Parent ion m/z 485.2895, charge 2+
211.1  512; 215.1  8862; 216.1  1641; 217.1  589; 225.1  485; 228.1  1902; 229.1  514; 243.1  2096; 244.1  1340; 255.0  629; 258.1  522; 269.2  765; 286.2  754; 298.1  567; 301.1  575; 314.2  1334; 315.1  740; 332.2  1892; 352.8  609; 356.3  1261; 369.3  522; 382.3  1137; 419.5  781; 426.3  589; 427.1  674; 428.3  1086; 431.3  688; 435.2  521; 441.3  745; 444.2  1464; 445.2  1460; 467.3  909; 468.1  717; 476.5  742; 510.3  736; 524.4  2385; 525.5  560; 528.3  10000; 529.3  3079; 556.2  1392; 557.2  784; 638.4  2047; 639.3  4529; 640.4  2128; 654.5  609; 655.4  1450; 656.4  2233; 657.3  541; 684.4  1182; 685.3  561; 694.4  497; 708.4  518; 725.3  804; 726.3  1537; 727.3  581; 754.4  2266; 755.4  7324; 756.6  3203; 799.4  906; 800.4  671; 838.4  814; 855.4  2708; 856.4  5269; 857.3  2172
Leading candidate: TLVQPVGQK
Probability correct: 99%
Alternative assignments: nothing close
Modifications: none
Elemental formula: C43H76N12O13
Theoretical neutral mass: 968.5655 Da
Mass error: -1.1 ppm
Bond coverage: 5 of 8
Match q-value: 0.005
Observed mass: 968.564 Da
Fragment matches:
211.1  512 unassigned; 215.1  8862 b(2); 216.1  1641 unassigned; 217.1  589 unassigned; 225.1  485 unassigned; 228.1  1902 unassigned; 229.1  514 unassigned; 243.1  2096 unassigned; 244.1  1340 unassigned; 255.0  629 unassigned; 258.1  522 y(2)-NH3; 269.2  765 unassigned; 286.2  754 a(3); 298.1  567 unassigned; 301.1  575 unassigned; 314.2  1334 b(3); 315.1  740 unassigned; 332.2  1892 y(3); 352.8  609 unassigned; 356.3  1261 unassigned; 369.3  522 unassigned; 382.3  1137 unassigned; 419.5  781 unassigned; 426.3  589 unassigned; 427.1  674 unassigned; 428.3  1086 unassigned; 431.3  688 y(4); 435.2  521 unassigned; 441.3  745 unassigned; 444.2  1464 unassigned; 445.2  1460 unassigned; 467.3  909 unassigned; 468.1  717 unassigned; 476.5  742 unassigned; 510.3  736 y(5)-H2O; 524.4  2385 unassigned; 525.5  560 unassigned; 528.3  10000 y(5); 529.3  3079 y(5) isotope; 556.2  1392 unassigned; 557.2  784 unassigned; 638.4  2047 b(6); 639.3  4529 y(6)-NH3; 640.4  2128 y(6)-NH3 isotope; 654.5  609 unassigned; 655.4  1450 unassigned; 656.4  2233 y(6); 657.3  541 y(6) isotope; 684.4  1182 unassigned; 685.3  561 unassigned; 694.4  497 unassigned; 708.4  518 unassigned; 725.3  804 unassigned; 726.3  1537 unassigned; 727.3  581 unassigned; 754.4  2266 unassigned; 755.4  7324 y(7); 756.6  3203 y(7) isotope; 799.4  906 unassigned; 800.4  671 unassigned; 838.4  814 unassigned; 855.4  2708 unassigned; 856.4  5269 unassigned; 857.3  2172 unassigned

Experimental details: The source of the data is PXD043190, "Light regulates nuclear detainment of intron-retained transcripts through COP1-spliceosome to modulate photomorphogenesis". Source organism: Arabidopsis thaliana. Peptides were generated by digestion with trypsin. Setup: Orbitrap Fusion, HCD. Fragment tolerance: 0.5 m/z.